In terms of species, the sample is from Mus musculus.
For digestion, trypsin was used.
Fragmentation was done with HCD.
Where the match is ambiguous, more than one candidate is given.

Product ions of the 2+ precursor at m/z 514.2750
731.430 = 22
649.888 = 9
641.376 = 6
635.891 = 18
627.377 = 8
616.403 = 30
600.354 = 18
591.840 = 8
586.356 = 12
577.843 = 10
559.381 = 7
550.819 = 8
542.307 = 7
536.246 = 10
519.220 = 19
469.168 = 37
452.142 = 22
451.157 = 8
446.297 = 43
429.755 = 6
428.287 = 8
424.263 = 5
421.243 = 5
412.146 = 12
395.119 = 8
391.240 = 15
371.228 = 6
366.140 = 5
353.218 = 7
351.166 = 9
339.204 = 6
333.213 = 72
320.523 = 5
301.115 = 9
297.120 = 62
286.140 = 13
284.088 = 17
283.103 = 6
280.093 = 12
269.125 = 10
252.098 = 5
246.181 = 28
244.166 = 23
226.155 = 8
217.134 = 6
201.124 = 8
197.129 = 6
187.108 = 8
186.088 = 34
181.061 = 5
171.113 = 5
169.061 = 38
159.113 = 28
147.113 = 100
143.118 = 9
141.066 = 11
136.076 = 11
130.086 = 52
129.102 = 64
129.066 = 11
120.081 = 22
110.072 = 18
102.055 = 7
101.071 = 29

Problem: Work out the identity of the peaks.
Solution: y1+ +K = 147.11 | y2+ +V = 246.18 | y3+ +S = 333.21 | y4+ +L = 446.30 | y5+ +L = 559.38 | y6+ +G = 616.40 | y7+ +D = 731.43 | b2+ +[-17.0265]-QG = 169.06 | b3+ +Q = 297.12 | b4+ +D = 412.15 | b5+ +G = 469.17 | y1-H2O+ = 129.10 | y1-NH3+ = 130.09 | y4-H2O+ = 428.29 | y8-H2O++ = 421.24 | b3-NH3+ = 280.09 | b4-NH3+ = 395.12 | b5-H2O+ = 451.16 | b5-NH3+ = 452.14 | a2+ = 141.07 | a3+ = 269.13 | int. GL-CO = 143.12 | int. SV-CO = 159.11 | int. GL = 171.11 | int. GQ = 186.09 | int. SV = 187.11 | int. LS = 201.12 | int. DGL = 286.14 | int. GQD = 301.12 | int. GLLS = 371.23 | imm. Q = 101.07

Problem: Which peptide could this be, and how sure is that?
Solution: [-17.0265]-QGQDGLLSVK [0.99]

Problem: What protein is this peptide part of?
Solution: Endoplasmic reticulum resident protein 29 (Erp29, P57759), residues 185 to 194.

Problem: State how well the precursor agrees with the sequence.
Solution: Since the calculated m/z is 514.2746, the error works out to +0.8 ppm.